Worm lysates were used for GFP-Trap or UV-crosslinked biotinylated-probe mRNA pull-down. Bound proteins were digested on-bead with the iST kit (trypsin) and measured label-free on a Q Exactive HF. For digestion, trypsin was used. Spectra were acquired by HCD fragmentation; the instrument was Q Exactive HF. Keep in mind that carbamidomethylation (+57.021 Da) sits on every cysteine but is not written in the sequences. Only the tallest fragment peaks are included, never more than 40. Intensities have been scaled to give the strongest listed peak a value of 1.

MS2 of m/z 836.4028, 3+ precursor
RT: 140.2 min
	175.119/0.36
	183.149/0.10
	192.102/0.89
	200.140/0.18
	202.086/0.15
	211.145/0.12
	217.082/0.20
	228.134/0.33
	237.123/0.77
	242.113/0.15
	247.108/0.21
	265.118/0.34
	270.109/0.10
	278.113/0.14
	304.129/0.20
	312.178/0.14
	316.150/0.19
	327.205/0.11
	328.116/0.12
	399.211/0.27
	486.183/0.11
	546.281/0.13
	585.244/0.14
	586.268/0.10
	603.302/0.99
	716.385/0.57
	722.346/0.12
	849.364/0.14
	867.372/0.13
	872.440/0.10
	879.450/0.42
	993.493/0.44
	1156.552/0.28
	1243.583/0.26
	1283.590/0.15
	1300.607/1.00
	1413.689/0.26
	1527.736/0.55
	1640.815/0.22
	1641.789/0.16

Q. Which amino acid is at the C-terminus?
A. It is arginine (R).

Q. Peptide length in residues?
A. Its length is 22 residues.

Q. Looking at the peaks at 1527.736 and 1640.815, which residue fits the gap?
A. The two peaks differ by 113.079; this matches leucine or isoleucine (L/I), residue mass 113.084.

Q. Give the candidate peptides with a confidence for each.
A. YTGTESEVINLGSYNYLGFSHR - 99%

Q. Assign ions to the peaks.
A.
y11 1300.607
y5 603.302
a2 237.123
y6 716.385
y13 1527.736
y8 993.493
y7 879.450
y1 175.119
b2 265.118
int IN 228.134
y9 1156.552
y3 399.211
y12 1413.689
y10 1243.583
y14 1640.815
b2-H2O 247.108
int ES 217.082
b3-H2O 304.129
int SEV 316.150
int IN-CO 200.140
y11-NH3 1283.590
b8-H2O 849.364
y2 312.178
int YN 278.113
y4 546.281
b8 867.372
int VIN 327.205
y5-NH3 586.268

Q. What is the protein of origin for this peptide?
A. Serine palmitoyltransferase 3 (sptl-3, Q9XVI6, Caenorhabditis elegans), residues 129 to 150.

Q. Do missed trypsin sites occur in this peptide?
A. It has none.